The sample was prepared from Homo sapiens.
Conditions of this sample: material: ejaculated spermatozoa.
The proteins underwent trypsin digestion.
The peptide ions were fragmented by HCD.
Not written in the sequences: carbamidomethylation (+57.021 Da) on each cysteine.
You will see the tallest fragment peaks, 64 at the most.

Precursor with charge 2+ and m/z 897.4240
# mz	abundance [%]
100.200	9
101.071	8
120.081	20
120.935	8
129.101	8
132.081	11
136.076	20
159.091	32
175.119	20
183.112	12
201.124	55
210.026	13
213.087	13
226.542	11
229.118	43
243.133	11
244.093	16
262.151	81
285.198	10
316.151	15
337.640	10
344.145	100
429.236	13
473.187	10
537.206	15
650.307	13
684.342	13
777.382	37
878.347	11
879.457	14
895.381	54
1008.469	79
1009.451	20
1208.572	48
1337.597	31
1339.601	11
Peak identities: 175.119 = y1, 201.124 = a2, 229.118 = b2, 243.133 = IE internal, 262.151 = y2, 316.151 = a3, 344.145 = b3, 473.187 = DDIE internal, 537.206 = y4, 878.347 = y7-NH3, 895.381 = y7, 1008.469 = y8, 1208.572 = y10, 1337.597 = y11
Proposed peptide: IDDIETVINMLCN[Deamidated]SR, 0.99
Elemental formula: C73H124N20O28S2; Calculated mass: 1792.8335 Da; Precursor error: -0.0 ppm; Share of listed intensity explained: 64%; Bond coverage: 9 of 14; Protein match: Sperm equatorial segment protein 1 (SPESP1, Q6UW49); Measured neutral mass: 1792.833 Da